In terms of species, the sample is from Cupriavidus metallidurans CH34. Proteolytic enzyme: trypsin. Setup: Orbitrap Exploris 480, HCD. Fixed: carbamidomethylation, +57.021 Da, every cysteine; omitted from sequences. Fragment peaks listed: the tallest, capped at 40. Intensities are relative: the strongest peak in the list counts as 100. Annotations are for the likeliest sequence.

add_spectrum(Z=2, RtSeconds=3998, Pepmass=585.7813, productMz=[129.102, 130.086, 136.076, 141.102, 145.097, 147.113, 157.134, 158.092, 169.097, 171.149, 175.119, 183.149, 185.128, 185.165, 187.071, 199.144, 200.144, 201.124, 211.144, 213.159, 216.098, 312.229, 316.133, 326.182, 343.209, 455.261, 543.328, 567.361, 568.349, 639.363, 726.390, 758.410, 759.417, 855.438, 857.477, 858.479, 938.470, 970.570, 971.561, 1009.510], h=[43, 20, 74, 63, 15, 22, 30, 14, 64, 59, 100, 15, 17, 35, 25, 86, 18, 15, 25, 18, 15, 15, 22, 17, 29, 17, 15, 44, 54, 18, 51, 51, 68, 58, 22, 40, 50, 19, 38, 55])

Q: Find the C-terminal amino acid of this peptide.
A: R, arginine.

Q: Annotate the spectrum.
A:
- 175.119: y1
- 639.363: y5
- 726.390: y6
- 855.438: y7
- 169.097: b2
- 316.133: b3
- 158.092: y1-NH3
- 938.470: y8-CH4SO
- 1009.510: y9-CH4SO
- 141.102: a2

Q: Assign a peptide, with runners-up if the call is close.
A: PAM(+15.99)ESFVAFR
How sure: almost certain, 99%

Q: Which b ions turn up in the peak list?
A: b2 and b3.

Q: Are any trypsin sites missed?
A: It has none.

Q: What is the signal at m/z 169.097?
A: Peak m/z 169.097 -> b2: the first 2 residues (PA), charge 1+.